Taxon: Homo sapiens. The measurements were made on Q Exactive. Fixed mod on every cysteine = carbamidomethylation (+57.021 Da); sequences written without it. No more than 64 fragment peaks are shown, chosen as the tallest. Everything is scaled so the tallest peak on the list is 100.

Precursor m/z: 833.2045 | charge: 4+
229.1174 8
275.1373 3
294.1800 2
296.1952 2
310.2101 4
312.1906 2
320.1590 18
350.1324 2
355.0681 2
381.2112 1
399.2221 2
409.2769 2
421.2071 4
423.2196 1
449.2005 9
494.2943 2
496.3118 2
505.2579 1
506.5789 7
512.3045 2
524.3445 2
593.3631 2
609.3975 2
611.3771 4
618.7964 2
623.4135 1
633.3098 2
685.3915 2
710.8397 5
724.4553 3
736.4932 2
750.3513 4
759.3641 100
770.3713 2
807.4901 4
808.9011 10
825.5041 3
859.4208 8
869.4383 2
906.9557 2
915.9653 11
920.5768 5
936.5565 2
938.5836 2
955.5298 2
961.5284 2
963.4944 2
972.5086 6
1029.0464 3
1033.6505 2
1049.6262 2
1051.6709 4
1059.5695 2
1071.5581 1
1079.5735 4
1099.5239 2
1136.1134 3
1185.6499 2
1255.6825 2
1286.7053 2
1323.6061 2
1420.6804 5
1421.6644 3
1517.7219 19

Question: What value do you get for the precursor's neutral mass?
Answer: 3328.789 Da, obtained as 4 × (m/z − 1.00728).

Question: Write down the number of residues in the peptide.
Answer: It contains 30 residues.

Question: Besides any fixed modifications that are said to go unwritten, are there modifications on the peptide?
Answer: No, nothing to report.

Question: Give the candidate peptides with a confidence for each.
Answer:
  GYVEPTLSLVLTLLLTVPPSHTEVHQCLGR (near certain)

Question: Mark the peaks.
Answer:
internal VE: 229.12
internal VPP: 294.18
internal PTL: 312.19
b3: 320.16
internal VPPS: 381.21
internal PTLS: 399.22
a4: 421.21
b4: 449.20
y4: 505.26
y13³⁺: 506.58
internal PTLSL: 512.30
internal PTLSLV: 611.38
y10²⁺: 618.80
y5: 633.31
y12²⁺: 710.84
y13-H2O²⁺: 750.35
y13²⁺: 759.36
y6: 770.37
y14²⁺: 808.90
y15²⁺: 859.42
y7: 869.44
y16-H2O²⁺: 906.96
y16²⁺: 915.97
y17-H2O²⁺: 963.49
y17²⁺: 972.51
y18²⁺: 1029.05
b10: 1059.57
y19²⁺: 1079.57
y9: 1099.52
y20²⁺: 1136.11
y21²⁺: 1185.65
b12-H2O: 1255.68
y11: 1323.61
y12: 1420.68
y12 iso1: 1421.66
y13: 1517.72

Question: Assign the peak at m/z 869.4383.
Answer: The annotation at m/z 869.4383 is y7, which stands for the last 7 residues (VHQCLGR), charge 1+.

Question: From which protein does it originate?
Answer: HEAT repeat-containing protein 5B (HEATR5B, Q9P2D3), residues 972 to 1001.

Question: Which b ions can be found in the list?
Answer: b3, b4 and b10.